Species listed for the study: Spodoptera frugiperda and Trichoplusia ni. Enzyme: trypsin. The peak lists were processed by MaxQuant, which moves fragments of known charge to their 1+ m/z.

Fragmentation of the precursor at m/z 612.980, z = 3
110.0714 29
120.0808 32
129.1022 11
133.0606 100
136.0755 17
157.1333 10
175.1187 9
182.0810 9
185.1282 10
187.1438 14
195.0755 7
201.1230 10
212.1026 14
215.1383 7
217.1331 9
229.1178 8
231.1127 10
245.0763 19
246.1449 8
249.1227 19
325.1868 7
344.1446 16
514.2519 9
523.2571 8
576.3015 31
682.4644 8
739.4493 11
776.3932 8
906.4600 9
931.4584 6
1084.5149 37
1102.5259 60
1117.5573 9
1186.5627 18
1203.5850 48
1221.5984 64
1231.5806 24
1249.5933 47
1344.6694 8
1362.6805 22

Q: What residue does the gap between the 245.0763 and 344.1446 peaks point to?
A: A residue mass of 99.0684, that of valine (V), matches the observed gap of 99.0683.

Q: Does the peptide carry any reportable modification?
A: Nope.

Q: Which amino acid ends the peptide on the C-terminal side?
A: Asparagine (N).

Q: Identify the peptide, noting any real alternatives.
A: {"EDVLHSLHNGFLQTLN": "99%"}

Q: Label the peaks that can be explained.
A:
imm. H	110.0714
imm. F	120.0808
y1	133.0606
internal TL-CO	187.1438
internal SL	201.1230
internal TL	215.1383
y2-NH3	229.1178
b2	245.0763
y2	246.1449
b3	344.1446
b9-H2O++	514.2519
b9++	523.2571
b7-H2O	776.3932
y8	906.4600
b8	931.4584
b10-H2O	1084.5149
b10	1102.5259
a11	1221.5984
b11-H2O	1231.5806
b11	1249.5933
b12-H2O	1344.6694
b12	1362.6805

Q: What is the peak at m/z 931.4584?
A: Assignment for m/z 931.4584: b8, i.e. the first 8 residues (EDVLHSLH), charge 1+.